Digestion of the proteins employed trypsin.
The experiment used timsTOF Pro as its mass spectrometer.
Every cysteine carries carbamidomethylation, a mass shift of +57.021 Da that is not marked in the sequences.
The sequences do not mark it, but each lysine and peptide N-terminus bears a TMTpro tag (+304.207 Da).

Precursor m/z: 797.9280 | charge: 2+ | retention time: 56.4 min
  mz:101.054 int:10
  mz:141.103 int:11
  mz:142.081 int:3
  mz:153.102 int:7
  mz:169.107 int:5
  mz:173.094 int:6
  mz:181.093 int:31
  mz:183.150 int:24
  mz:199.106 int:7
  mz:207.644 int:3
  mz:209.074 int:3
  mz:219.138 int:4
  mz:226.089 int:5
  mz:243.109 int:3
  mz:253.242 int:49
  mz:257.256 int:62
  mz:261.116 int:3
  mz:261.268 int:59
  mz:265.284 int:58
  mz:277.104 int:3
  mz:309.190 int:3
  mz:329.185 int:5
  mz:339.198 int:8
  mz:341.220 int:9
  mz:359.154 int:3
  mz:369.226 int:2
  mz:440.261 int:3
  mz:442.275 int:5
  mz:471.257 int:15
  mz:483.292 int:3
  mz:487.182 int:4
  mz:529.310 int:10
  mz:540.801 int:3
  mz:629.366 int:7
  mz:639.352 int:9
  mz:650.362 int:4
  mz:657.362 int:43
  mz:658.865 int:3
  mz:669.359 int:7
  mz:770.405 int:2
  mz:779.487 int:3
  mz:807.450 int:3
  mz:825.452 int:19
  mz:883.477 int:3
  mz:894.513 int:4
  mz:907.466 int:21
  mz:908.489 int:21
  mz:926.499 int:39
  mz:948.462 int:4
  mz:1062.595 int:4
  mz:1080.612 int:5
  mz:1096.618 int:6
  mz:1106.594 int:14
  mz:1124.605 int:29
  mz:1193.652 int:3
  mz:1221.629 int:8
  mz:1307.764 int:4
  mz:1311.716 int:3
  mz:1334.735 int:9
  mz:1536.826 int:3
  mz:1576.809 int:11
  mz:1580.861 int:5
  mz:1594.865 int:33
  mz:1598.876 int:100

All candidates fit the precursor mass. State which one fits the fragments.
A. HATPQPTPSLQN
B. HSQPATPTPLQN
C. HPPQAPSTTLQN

B. Ion types: b and y; matched: 3 for A, 11 for B and 3 for C.

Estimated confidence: almost certain
Peak assignments:
243.109: y2-H2O
261.116: y2
442.275: b1
471.257: y4
529.310: b2
629.366: a3
639.352: b3-H2O
657.362: b3
658.865: b10-H2O++
669.359: y6
770.405: y7
807.450: b5-H2O
825.452: b5
908.489: b6-H2O
926.499: b6
1106.594: b8-H2O
1124.605: b8
1334.735: b10